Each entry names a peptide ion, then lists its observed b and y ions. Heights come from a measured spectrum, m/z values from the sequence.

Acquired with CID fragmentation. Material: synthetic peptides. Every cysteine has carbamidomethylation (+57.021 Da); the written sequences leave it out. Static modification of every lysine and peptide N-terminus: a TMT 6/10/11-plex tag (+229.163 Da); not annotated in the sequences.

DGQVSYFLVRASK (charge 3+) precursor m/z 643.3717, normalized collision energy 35
345.197  182 <b1>; 345.727  30 <y4++>; 376.276  182 <y1>; 395.261  30 <y5++>; 402.219  30 <b2>;
451.803  45 <y6++>; 463.308  227 <y2>; 525.337  30 <y7++>; 530.277  182 <b3>; 534.345  454 <y3>;
606.869  76 <y8++>; 629.346  151 <b4>; 650.385  61 <y9++>; 690.446  45 <y4>; 697.885  424 <b10++>;
699.919  151 <y10++>; 716.378  136 <b5>; 733.404  45 <b11++>; 763.948  91 <y11++>; 776.920  91 <b12++>;
789.514  30 <y5>; 792.459  999 <y12++>; 879.441  379 <b6>; 902.598  30 <y6>; 1026.509  212 <b7>;
1049.667  30 <y7>; 1139.593  121 <b8>; 1212.730  15 <y8>; 1238.662  30 <b9>; 1299.762  30 <y9>

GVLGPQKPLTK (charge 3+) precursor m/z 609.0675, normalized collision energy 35
287.192  80 <b1>; 376.276  80 <y1>; 386.260  180 <b2>; 477.323  110 <y2>; 499.344  140 <b3>;
522.863  130 <y5++>; 556.366  430 <b4>; 569.871  999 <b7++>; 590.407  40 <y3>; 618.397  20 <b8++>;
635.418  180 <y7++>; 653.418  20 <b5>; 663.929  350 <y8++>; 674.939  100 <b9++>; 687.460  719 <y4>;
720.471  340 <y9++>; 725.463  80 <b10++>; 770.005  30 <y10++>; 781.477  80 <b6>; 1138.735  20 <b7>;
1172.777  10 <y6>

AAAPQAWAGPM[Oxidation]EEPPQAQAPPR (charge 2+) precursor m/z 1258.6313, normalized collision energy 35
369.224  80 <y3>; 372.244  40 <b2>; 443.282  120 <b3>; 639.357  80 <y6>; 668.393  120 <b5>;
739.430  240 <b6>; 925.509  280 <b7>; 961.521  999 <y9>; 996.546  480 <b8>; 1037.494  120 <y19++>;
1053.568  200 <b9>; 1090.564  160 <y10>; 1219.607  40 <y11>; 1426.699  80 <b12>; 1463.695  200 <y13>;
1520.716  400 <y14>; 1555.741  400 <b13>; 1591.753  280 <y15>; 1777.833  120 <y16>; 1848.870  40 <y17>;
1877.905  40 <b16>

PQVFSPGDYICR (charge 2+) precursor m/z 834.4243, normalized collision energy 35
335.150  10 <y2>; 455.282  210 <b2>; 554.350  230 <b3>; 607.287  10 <y10++>; 611.297  999 <y4>;
701.418  260 <b4>; 726.324  20 <y5>; 783.345  50 <y6>; 788.450  440 <b5>; 880.398  250 <y7>;
942.525  30 <b7>; 967.430  240 <y8>; 1057.552  809 <b8>; 1114.499  330 <y9>; 1213.567  110 <y10>;
1220.615  100 <b9>; 1333.699  100 <b10>; 1341.626  30 <y11>; 1493.730  70 <b11>

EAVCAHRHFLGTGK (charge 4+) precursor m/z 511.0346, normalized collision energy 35
267.676  30 <y3++>; 359.213  20 <b1>; 376.276  70 <y1>; 397.540  80 <b8+++>; 426.263  10 <y6++>;
427.917  20 <y9+++>; 430.250  50 <b2>; 433.297  260 <y2>; 446.563  559 <b9+++>; 449.226  30 <b6++>;
451.596  10 <y10+++>; 484.257  999 <b10+++>; 494.793  60 <y7++>; 503.264  210 <b11+++>; 504.940  30 <y11+++>;
527.277  110 <b7++>; 529.318  70 <b3>; 534.345  90 <y3>; 536.947  60 <b12+++>; 555.954  60 <b13+++>;
561.642  20 <y13+++>; 572.843  280 <y8++>; 591.366  420 <y4>; 595.806  390 <b8++>; 641.372  50 <y9++>;
669.340  280 <b9++>; 676.891  40 <y10++>; 689.349  20 <b4>; 704.450  60 <y5>; 725.882  150 <b10++>;
754.393  60 <b11++>; 756.906  30 <y11++>; 760.386  30 <b5>

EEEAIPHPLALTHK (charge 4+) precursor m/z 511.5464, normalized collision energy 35
257.171  122 <y2++>; 307.695  40 <y3++>; 336.885  67 <y7+++>; 359.213  13 <b1>; 364.237  27 <y4++>;
376.276  283 <y1>; 382.571  67 <y8+++>; 399.755  149 <y5++>; 414.922  526 <y9+++>; 452.617  13 <y10+++>;
456.297  81 <y6++>; 476.296  149 <y11+++>; 488.255  67 <b2>; 518.269  162 <b7++>; 519.310  40 <y12+++>;
556.637  40 <b13+++>; 566.795  40 <b8++>; 573.353  135 <y8++>; 614.382  162 <y3>; 617.298  175 <b3>;
621.880  702 <y9++>; 623.337  149 <b9++>; 658.856  81 <b10++>; 688.335  459 <b4>; 715.398  81 <b11++>;
727.466  40 <y4>; 765.922  54 <b12++>; 798.503  27 <y5>; 801.419  999 <b5>; 1008.640  27 <y7>;
1035.531  13 <b7>

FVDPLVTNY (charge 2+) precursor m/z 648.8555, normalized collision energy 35
182.081  10 <y1>; 296.124  104 <y2>; 377.239  52 <b1>; 397.172  406 <y3>; 476.307  73 <b2>;
496.240  73 <y4>; 591.334  530 <b3>; 609.324  125 <y5>; 688.387  31 <b4>; 706.377  104 <y6>;
801.471  271 <b5>; 821.404  21 <y7>; 900.539  999 <b6>; 920.472  21 <y8>; 1001.587  239 <b7>;
1115.630  52 <b8>

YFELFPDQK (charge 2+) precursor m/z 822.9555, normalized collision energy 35
376.276  80 <y1>; 393.234  210 <b1>; 504.334  869 <y2>; 540.302  120 <b2>; 619.361  50 <y3>;
669.345  549 <b3>; 716.414  999 <y4>; 782.429  659 <b4>; 863.482  390 <y5>; 929.497  829 <b5>;
976.567  290 <y6>; 1026.550  10 <b6>; 1105.609  130 <y7>; 1141.577  859 <b7>; 1252.677  190 <y8>;
1269.635  50 <b8>

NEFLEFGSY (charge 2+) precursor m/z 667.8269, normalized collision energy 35
269.113  94 <y2>; 326.135  151 <y3>; 473.256  490 <b2>; 602.246  189 <y5>; 620.324  57 <b3>;
715.330  57 <y6>; 733.408  264 <b4>; 862.451  999 <b5>; 1009.519  453 <b6>; 1066.541  207 <b7>;
1153.573  94 <b8>

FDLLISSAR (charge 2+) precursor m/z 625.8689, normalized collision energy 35
246.156  20 <y2>; 333.188  30 <y3>; 377.239  90 <b1>; 420.220  100 <y4>; 492.266  999 <b2>;
533.304  90 <y5>; 605.350  270 <b3>; 646.388  110 <y6>; 718.434  500 <b4>; 759.472  949 <y7>;
831.518  260 <b5>; 874.499  230 <y8>; 918.550  120 <b6>; 1005.582  70 <b7>; 1076.619  90 <b8>